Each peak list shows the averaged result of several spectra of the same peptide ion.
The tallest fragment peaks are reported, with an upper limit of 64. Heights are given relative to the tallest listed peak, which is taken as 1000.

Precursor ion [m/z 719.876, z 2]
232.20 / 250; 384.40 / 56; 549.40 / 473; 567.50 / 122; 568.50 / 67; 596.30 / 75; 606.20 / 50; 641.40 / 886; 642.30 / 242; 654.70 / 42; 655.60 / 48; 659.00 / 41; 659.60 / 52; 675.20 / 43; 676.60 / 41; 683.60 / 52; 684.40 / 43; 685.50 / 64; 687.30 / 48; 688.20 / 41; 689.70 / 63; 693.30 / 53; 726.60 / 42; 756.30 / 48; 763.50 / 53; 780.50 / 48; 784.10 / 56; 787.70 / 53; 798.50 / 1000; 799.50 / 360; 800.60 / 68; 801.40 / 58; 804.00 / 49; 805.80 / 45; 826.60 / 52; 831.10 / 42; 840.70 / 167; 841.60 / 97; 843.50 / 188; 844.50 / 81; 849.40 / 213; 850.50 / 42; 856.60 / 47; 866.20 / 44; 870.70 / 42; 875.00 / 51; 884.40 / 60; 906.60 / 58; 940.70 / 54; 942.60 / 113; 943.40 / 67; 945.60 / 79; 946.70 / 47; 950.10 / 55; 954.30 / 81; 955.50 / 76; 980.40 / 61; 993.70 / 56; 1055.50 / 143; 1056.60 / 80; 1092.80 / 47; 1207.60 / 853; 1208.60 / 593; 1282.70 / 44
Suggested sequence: VQRLVSDFFDGR, probability 0.99
Molecular formula: C64H99N19O19
Matched intensity: 63%
Source protein: Ribosome-associated molecular chaperone sks2 (sks2, Q10284)
Protein's organism: Schizosaccharomyces pombe
Peak assignments: {"232.20": "y2", "641.40": "y5", "756.30": "y6", "843.50": "y7", "942.60": "y8", "1055.50": "y9", "384.40": "b3", "596.30": "b5", "683.60": "b6", "798.50": "b7", "945.60": "b8", "1092.80": "b9", "1207.60": "b10", "780.50": "b7-18", "642.30": "y5 13C", "799.50": "b7 13C", "844.50": "y7 13C", "943.40": "y8 13C", "946.70": "b8 13C", "1056.60": "y9 13C", "1208.60": "b10 13C"}

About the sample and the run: The sample was sourced from Schizosaccharomyces pombe. MS/MS fragmentation: CID. Fragment masses are of low resolution, good to about 0.5 m/z.